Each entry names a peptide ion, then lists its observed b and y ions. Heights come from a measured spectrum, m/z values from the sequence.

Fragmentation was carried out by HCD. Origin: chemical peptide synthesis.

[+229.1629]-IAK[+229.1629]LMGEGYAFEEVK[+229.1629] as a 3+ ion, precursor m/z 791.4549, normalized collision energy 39
#1 343.254:360 [b1]
#2 376.276:1000 [y1]
#3 386.278:340 [b3++]
#4 414.291:180 [b2]
#5 442.820:390 [b4++]
#6 475.344:570 [y2]
#7 508.341:320 [b5++]
#8 536.851:210 [b6++]
#9 601.373:540 [b7++]
#10 604.387:480 [y3]
#11 629.883:760 [b8++]
#12 711.415:640 [b9++]
#13 733.429:420 [y4]
#14 746.934:550 [b10++]
#15 771.549:120 [b3]
#16 820.468:140 [b11++]
#17 880.498:270 [y5]
#18 884.989:160 [b12++]
#19 949.510:130 [b13++]
#20 951.535:220 [y6]
#21 980.037:20 [y13++]
#22 999.045:30 [b14++]
#23 1015.555:60 [y14++]
#24 1114.598:40 [y7]
#25 1171.620:100 [y8]
#26 1201.738:50 [b7]
#27 1258.759:30 [b8]
#28 1300.662:20 [y9]
#29 1357.684:50 [y10]
#30 1421.823:30 [b9]
#31 1488.724:20 [y11]
#32 1492.860:10 [b10]

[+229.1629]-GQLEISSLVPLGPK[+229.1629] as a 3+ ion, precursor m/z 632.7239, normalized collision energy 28
#1 237.168:20 [y2++]
#2 322.221:10 [y4++]
#3 370.747:590 [y5++]
#4 376.276:30 [y1]
#5 420.281:30 [y6++]
#6 473.328:230 [y2]
#7 528.334:20 [b3]
#8 530.350:310 [y3]
#9 643.434:70 [y4]
#10 657.377:140 [b4]
#11 740.487:1000 [y5]
#12 770.461:50 [b5]
#13 839.555:40 [y6]
#14 857.493:30 [b6]
#15 944.525:120 [b7]
#16 1057.609:180 [b8]
#17 1156.677:270 [b9]

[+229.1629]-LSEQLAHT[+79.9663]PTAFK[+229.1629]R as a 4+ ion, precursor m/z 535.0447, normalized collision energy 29
#1 175.119:90 [y1]
#2 340.226:20 [y3++]
#3 343.254:40 [b1]
#4 375.745:20 [y4++]
#5 422.890:250 [y8+++]
#6 426.269:20 [y5++]
#7 430.286:50 [b2]
#8 446.569:150 [y9+++]
#9 474.795:1000 [y6++]
#10 484.264:70 [y10+++]
#11 504.787:120 [b7++]
#12 526.950:50 [y11+++]
#13 559.329:190 [b3]
#14 565.302:80 [y7++]
#15 595.294:180 [b8++]
#16 633.831:210 [y8++]
#17 655.020:50 [b13+++]
#18 669.350:180 [y9++]
#19 687.387:360 [b4]
#20 725.892:50 [y10++]
#21 800.472:100 [b5]
#22 871.509:120 [b6]
#23 948.583:20 [y6]

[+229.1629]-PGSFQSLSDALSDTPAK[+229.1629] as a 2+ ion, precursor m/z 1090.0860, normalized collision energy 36
#1 376.276:520 [y1]
#2 384.244:130 [b2]
#3 447.313:60 [y2]
#4 471.276:250 [b3]
#5 544.366:1000 [y3]
#6 618.345:260 [b4]
#7 645.413:940 [y4]
#8 746.403:410 [b5]
#9 760.440:120 [y5]
#10 833.435:410 [b6]
#11 847.472:290 [y6]
#12 946.520:250 [b7]
#13 960.556:120 [y7]
#14 1031.593:340 [y8]
#15 1033.552:150 [b8]
#16 1146.620:80 [y9]
#17 1148.578:680 [b9]
#18 1219.616:290 [b10]
#19 1233.652:170 [y10]
#20 1332.700:190 [b11]
#21 1346.736:60 [y11]
#22 1419.732:60 [b12]
#23 1433.769:120 [y12]
#24 1534.759:460 [b13]
#25 1635.806:110 [b14]
#26 1708.896:40 [y14]
#27 1803.896:20 [b16]

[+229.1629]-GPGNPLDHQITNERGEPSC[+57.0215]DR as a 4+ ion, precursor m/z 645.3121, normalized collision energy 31
#1 175.119:220 [y1]
#2 287.192:30 [b1]
#3 317.634:30 [y5++]
#4 441.266:80 [b3]
#5 488.717:60 [y8++]
#6 509.269:190 [b8++]
#7 537.209:10 [y4]
#8 555.309:1000 [b4]
#9 566.925:490 [y14+++]
#10 573.299:300 [b9++]
#11 586.974:30 [b14+++]
#12 605.268:100 [y15+++]
#13 610.260:20 [y10++]
#14 629.841:100 [b10++]
#15 634.261:170 [y5]
#16 642.962:20 [y16+++]
#17 648.996:130 [b16+++]
#18 652.362:20 [b5]
#19 660.784:220 [y11++]
#20 675.313:250 [y17+++]
#21 680.365:20 [b11++]
#22 710.357:30 [b18+++]
#23 717.326:560 [y12++]
#24 764.686:30 [y20+++]
#25 765.446:80 [b6]
#26 781.355:610 [y13++]
#27 801.907:10 [b13++]
#28 802.043:200 [b20+++]
#29 820.325:60 [y7]
#30 849.884:530 [y14++]
#31 880.473:450 [b7]
#32 907.398:870 [y15++]
#33 963.940:80 [y16++]
#34 1012.466:50 [y17++]
#35 1017.531:30 [b8]

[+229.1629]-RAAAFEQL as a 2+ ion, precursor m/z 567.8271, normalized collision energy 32
#1 132.102:50 [y1]
#2 260.160:80 [y2]
#3 300.195:20 [b4++]
#4 373.729:90 [b5++]
#5 386.271:40 [b1]
#6 438.250:660 [b6++]
#7 457.308:10 [b2]
#8 502.280:1000 [b7++]
#9 528.346:20 [b3]
#10 599.383:60 [b4]
#11 746.451:100 [b5]
#12 875.494:280 [b6]
#13 1003.552:50 [b7]

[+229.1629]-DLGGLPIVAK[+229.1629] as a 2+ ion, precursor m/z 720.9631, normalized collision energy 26
#1 345.197:200 [b1]
#2 376.276:190 [y1]
#3 447.313:250 [y2]
#4 458.281:160 [b2]
#5 515.303:80 [b3]
#6 546.381:150 [y3]
#7 572.324:190 [b4]
#8 659.465:30 [y4]
#9 685.408:900 [b5]
#10 756.518:1000 [y5]
#11 782.461:30 [b6]
#12 869.602:40 [y6]
#13 895.545:150 [b7]
#14 926.624:80 [y7]
#15 983.645:180 [y8]
#16 994.613:160 [b8]
#17 1065.651:110 [b9]
#18 1096.729:120 [y9]

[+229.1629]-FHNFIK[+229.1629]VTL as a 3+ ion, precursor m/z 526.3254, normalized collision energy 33
#1 132.102:20 [y1]
#2 233.150:90 [y2]
#3 257.652:140 [b2++]
#4 314.674:1000 [b3++]
#5 332.218:10 [y3]
#6 377.239:90 [b1]
#7 388.208:610 [b4++]
#8 444.750:60 [b5++]
#9 514.298:300 [b2]
#10 623.379:120 [b6++]
#11 628.340:100 [b3]
#12 672.913:20 [b7++]
#13 689.476:260 [y4]
#14 775.409:40 [b4]
#15 802.560:90 [y5]
#16 949.628:20 [y6]

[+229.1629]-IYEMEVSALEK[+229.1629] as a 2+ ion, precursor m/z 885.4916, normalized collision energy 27
#1 343.254:1000 [b1]
#2 376.276:800 [y1]
#3 505.318:390 [y2]
#4 506.318:420 [b2]
#5 618.402:250 [y3]
#6 635.360:450 [b3]
#7 689.440:200 [y4]
#8 766.401:180 [b4]
#9 776.472:460 [y5]
#10 875.540:260 [y6]
#11 895.443:320 [b5]
#12 994.512:210 [b6]
#13 1004.583:140 [y7]
#14 1081.544:100 [b7]
#15 1135.623:150 [y8]
#16 1152.581:60 [b8]
#17 1264.666:70 [y9]
#18 1265.665:120 [b9]
#19 1394.708:80 [b10]
#20 1427.729:150 [y10]

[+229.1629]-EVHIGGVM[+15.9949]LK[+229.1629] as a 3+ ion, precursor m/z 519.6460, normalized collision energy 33
#1 298.174:970 [b3++]
#2 318.701:140 [y3++]
#3 354.716:160 [b4++]
#4 359.213:140 [b1]
#5 368.235:40 [y4++]
#6 376.276:710 [y1]
#7 383.226:310 [b5++]
#8 396.746:20 [y5++]
#9 411.737:750 [b6++]
#10 425.257:30 [y6++]
#11 458.281:500 [b2]
#12 461.271:340 [b7++]
#13 481.799:70 [y7++]
#14 489.360:680 [y2]
#15 534.789:230 [b8++]
#16 550.328:10 [y8++]
#17 591.331:20 [b9++]
#18 595.340:1000 [b3]
#19 636.395:330 [y3]
#20 708.424:90 [b4]
#21 735.464:30 [y4]
#22 765.446:50 [b5]
#23 792.485:60 [y5]
#24 822.467:60 [b6]
#25 849.507:160 [y6]
#26 921.536:30 [b7]
#27 962.591:10 [y7]

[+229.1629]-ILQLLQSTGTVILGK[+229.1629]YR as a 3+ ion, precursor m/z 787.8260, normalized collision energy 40
#1 175.119:160 [y1]
#2 338.182:40 [y2]
#3 343.254:560 [b1]
#4 376.734:40 [y4++]
#5 433.276:60 [y5++]
#6 456.338:430 [b2]
#7 489.819:80 [y6++]
#8 539.353:70 [y7++]
#9 584.397:1000 [b3]
#10 589.877:50 [y8++]
#11 618.387:70 [y9++]
#12 668.911:70 [y10++]
#13 695.440:30 [y3]
#14 697.481:960 [b4]
#15 712.427:100 [y11++]
#16 752.462:290 [y4]
#17 776.456:100 [y12++]
#18 810.565:520 [b5]
#19 832.998:110 [y13++]
#20 865.546:320 [y5]
#21 889.541:70 [y14++]
#22 938.624:230 [b6]
#23 953.570:50 [y15++]
#24 978.630:310 [y6]
#25 1010.112:80 [y16++]
#26 1025.656:80 [b7]
#27 1077.698:170 [y7]
#28 1094.179:40 [b16++]
#29 1126.703:20 [b8]
#30 1178.746:90 [y8]
#31 1183.725:30 [b9]
#32 1235.767:230 [y9]
#33 1284.772:40 [b10]
#34 1336.815:150 [y10]
#35 1383.841:10 [b11]
#36 1423.847:260 [y11]
#37 1496.925:10 [b12]
#38 1551.906:150 [y12]
#39 1664.990:90 [y13]
#40 1778.074:30 [y14]